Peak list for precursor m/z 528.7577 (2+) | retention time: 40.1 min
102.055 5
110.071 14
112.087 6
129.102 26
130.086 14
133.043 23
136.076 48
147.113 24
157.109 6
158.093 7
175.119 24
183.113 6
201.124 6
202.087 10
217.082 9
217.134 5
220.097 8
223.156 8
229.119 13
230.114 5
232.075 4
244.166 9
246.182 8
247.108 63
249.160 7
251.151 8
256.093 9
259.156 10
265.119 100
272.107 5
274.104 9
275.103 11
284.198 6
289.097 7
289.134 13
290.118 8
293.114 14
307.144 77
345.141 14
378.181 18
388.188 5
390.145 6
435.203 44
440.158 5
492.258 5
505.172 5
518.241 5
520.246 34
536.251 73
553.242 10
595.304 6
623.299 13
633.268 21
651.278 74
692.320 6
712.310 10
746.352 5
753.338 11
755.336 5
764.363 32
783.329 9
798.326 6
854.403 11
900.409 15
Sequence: RFTSMC(+57.02)VR
Match confidence: 90%
Not ruled out: nothing close
PTMs: carbamidomethylation on C6 | Monoisotopic mass: 1055.5005 Da | Intensity explained: 15% | Backbone bonds with an ion: 6 of 7 | Protein match: Putative TIGR00366 family protein (atoE, D5RCR9) | Organism: Fusobacterium nucleatum | Order not shown by the fragments: T3-S4
Peak identities: 520.25 = precursor-17^2+; 175.12 = y1; 133.04 = imm(C(cam)); 900.41 = y7; 623.30 = b5; 753.34 = y6; 783.33 = b6; 158.09 = y1-17; 157.11 = y1-18; 112.09 = imm(R-17); 595.30 = a5; 755.34 = a6; 492.26 = b4
Likely interfering peptide: EYLDTGAC(+57.02)K [z=2] - 147.11 = y1; 293.11 = b2; 307.14 = y2; 378.18 = y3; 435.20 = y4; 536.25 = y5; 651.28 = y6; 764.36 = y7

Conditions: The sample comes from Fusobacterium nucleatum subsp. nucleatum ATCC 23726. Sample details: strain: ATCC 23726; material: cells; genome: NZ_CP028109.1. The protein sample was treated with trypsin for digestion. Precursors were fragmented using HCD; instrument: Orbitrap Fusion.